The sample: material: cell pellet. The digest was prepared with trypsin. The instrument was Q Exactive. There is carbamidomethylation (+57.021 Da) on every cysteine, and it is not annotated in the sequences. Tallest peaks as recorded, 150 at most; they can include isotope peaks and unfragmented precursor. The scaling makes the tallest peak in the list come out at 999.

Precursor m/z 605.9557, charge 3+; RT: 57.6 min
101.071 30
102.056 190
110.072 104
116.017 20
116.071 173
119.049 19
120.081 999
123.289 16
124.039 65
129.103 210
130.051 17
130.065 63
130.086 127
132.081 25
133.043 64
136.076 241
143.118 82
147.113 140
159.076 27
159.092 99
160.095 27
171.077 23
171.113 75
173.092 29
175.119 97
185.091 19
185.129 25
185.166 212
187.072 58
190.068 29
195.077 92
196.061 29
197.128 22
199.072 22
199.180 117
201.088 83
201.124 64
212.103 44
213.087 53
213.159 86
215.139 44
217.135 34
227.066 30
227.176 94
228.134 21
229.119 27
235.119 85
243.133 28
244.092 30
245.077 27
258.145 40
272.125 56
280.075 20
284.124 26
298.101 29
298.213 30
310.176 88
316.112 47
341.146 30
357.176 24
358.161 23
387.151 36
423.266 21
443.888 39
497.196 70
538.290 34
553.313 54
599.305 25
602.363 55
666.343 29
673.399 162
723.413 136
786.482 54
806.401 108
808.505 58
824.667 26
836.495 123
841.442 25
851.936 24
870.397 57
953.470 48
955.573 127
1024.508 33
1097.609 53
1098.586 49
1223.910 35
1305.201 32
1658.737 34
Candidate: VLEDAAEAFGM[Oxidation]QDLYK (prob. 99%)
Formula: C80H122N18O28S
Theoretical neutral mass: 1814.8397 Da
Precursor error: +3.1 ppm
Explained intensity: 46%
Backbone bonds with an ion: 8 of 15
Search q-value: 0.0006
Neutral mass: 1814.845 Da
Fragment annotation: y(1) +K 147.11; y(2) +Y 310.18; y(3) +L 423.27; y(4) +D 538.29; y(5) +Q 666.34; y(7) +GM[Oxidation] 870.40; b(2) +VL 213.16; b(6) 599.31; y(1)-H2O 129.10; y(1)-NH3 130.09; y(7)-CH4SO 806.40; y(8)-CH4SO 953.47; y(9)-CH4SO 1024.51; a(2) 185.17; internal-AAE 272.13; internal-EDA-H2O 298.10; internal-EDA 316.11; internal-QDL 357.18; internal-EDAA 387.15; imm(Q) 101.07; imm(E) 102.06; imm(F) 120.08; imm(Y) 136.08
Probable second peptide in the scan: EIDKDSDLLLAVQTVR, 3+, precursor 605.67. Ions: y(1) 175.12; b(2) 243.13; b(3) 358.16; y(5) 602.36; y(6) 673.40; y(7) 786.48